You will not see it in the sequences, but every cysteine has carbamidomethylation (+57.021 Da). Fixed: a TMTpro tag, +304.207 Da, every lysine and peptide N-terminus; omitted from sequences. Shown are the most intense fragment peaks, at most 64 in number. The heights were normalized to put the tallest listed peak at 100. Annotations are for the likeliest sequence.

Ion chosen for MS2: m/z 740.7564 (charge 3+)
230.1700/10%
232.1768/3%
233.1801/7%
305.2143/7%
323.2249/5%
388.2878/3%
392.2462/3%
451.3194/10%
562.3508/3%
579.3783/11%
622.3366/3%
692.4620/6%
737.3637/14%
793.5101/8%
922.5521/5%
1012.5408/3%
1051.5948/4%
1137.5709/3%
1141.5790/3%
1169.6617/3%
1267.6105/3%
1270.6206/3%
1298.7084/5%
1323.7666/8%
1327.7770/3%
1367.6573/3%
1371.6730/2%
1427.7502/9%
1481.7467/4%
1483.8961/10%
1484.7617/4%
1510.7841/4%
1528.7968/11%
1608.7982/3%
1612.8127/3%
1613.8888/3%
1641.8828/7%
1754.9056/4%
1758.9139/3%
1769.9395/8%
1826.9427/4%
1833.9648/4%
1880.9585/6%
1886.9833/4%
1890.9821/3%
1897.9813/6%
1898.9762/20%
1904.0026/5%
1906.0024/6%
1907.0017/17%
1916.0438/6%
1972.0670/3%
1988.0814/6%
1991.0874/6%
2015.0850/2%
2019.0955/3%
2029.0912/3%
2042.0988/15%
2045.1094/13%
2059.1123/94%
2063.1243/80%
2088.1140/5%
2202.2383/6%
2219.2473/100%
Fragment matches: y1 at 451.3194; y2 at 579.3783; y3 at 692.4620; y4 at 793.5101; y5 at 922.5521; y6 at 1051.5948; y7 at 1483.8961; b1 at 392.2462; b3 at 622.3366; b4 at 737.3637; b5 at 1169.6617; b6 at 1298.7084; b7 at 1427.7502; b8 at 1528.7968; b9 at 1641.8828; b10 at 1769.9395; y2-NH3 at 562.3508; b8-H2O at 1510.7841; a9 at 1613.8888; whole tag at 305.2143
Match: STEDKEETIQK
Confidence in the match: 0.99
Modified residues: only the fixed ones | Cleavages seen: 9 of 10 | Source protein: RNA polymerase III subunit GL (Polr3gl, A0ABK0LKL7) | Protein positions: 140-150 | Observed mass: 2219.247 Da

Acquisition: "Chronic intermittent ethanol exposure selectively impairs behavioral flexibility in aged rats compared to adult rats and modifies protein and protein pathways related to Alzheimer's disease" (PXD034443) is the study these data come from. The biological source of the sample is Rattus norvegicus. Protein digestion was performed with trypsin. Data were collected on Q Exactive HF.